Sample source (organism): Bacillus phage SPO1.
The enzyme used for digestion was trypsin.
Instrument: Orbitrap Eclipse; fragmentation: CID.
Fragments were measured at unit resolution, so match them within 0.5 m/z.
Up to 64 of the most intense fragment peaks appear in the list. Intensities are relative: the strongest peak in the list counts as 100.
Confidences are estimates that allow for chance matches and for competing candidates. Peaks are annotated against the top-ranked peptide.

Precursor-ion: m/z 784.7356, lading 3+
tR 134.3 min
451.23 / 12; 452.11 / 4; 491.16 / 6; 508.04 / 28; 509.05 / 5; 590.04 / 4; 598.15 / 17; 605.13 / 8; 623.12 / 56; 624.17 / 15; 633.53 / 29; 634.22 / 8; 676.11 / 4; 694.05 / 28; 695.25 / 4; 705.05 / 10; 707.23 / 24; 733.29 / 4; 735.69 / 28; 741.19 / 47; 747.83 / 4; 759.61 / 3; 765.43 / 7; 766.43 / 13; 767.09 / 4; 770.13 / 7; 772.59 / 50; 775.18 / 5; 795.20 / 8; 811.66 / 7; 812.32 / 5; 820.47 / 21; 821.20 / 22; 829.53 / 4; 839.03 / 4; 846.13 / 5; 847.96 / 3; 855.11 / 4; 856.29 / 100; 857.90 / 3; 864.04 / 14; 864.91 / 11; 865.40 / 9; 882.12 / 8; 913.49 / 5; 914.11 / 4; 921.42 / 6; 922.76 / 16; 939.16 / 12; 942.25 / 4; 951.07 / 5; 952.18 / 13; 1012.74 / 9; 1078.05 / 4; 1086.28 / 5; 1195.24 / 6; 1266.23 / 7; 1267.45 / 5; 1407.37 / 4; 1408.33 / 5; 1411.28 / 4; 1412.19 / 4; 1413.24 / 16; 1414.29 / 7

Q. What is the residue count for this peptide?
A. 17 residues long.

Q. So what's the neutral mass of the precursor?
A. Neutral mass: 2351.185 Da; formula: (m/z − 1.00728) × 3.

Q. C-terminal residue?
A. Lysine, symbol K.

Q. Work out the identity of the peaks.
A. y(1) = 451.23 | y(2) = 508.04 | y(3) = 623.12 | y(4) = 694.05 | y(5) = 795.20 | y(6) = 882.12 | y(7) = 939.16 | y(8) = 1086.28 | b(5) = 839.03 | b(6) = 952.18 | b(8) = 1195.24 | b(8)(2+) = 598.15 | b(9) = 1266.23 | b(9)(2+) = 633.53 | b(10) = 1413.24 | b(10)(2+) = 707.23 | b(11)(2+) = 735.69 | b(14)(2+) = 865.40 | b(15)(2+) = 922.76 | y(3)-H2O = 605.13 | y(4)-H2O = 676.11 | y(6)-H2O = 864.04 | b(14)-H2O(2+) = 856.29 | y(1) M+1 = 452.11 | y(2) M+1 = 509.05 | y(3) M+1 = 624.17 | y(4) M+1 = 695.25 | b(10) M+1 = 1414.29

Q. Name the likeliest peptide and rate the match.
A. [TMTpro]-SNGFELNEAFGSTADGK[TMTpro]
Confidence: confident, 99%
Alternative assignments: none in contention